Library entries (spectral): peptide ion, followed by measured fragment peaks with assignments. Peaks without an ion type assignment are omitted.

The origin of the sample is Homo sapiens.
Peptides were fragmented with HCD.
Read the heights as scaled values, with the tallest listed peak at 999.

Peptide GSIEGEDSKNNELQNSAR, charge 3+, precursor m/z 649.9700
	169.0615: 67 = internal EG-H2O
	175.1198: 376 = y1
	187.0717: 103 = internal EG
	215.1397: 112 = internal IE-CO
	216.1357: 81 = internal SK
	240.1352: 713 = b3-H2O
	243.1355: 112 = internal IE
	246.1586: 131 = y2
	333.1903: 265 = y3
	447.2318: 572 = y4
	557.2801: 94 = y5-H2O
	558.2664: 143 = y5-NH3
	575.2965: 611 = y5
	688.3784: 999 = y6
	817.4205: 122 = y7
	931.4672: 459 = y8
	1028.4733: 225 = y9-NH3
	1045.5063: 705 = y9
Chance of being right: 0.90

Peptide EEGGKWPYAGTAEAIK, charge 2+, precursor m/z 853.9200
	129.1023: 535 = y1-H2O
	147.1124: 74 = y1
	159.0912: 62 = imm(W)
	186.1232: 38 = internal GK
	243.1446: 63 = internal GGK
	260.1967: 49 = y2
	331.2320: 39 = y3
	483.2218: 51 = b5-H2O
	501.2265: 76 = b5
	510.7742: 38 = y10²⁺
	579.7686: 36 = b11-H2O²⁺
	659.3088: 44 = a6
	669.2975: 241 = b6-H2O
	687.3052: 210 = b6
	689.3808: 56 = y7
	760.4168: 128 = y8
	844.9077: 172 = precursor-H2O²⁺
	923.4803: 44 = y9
	1020.5359: 999 = y10
	1206.6122: 307 = y11
	1429.6520: 46 = b14-H2O
Chance of being right: 0.99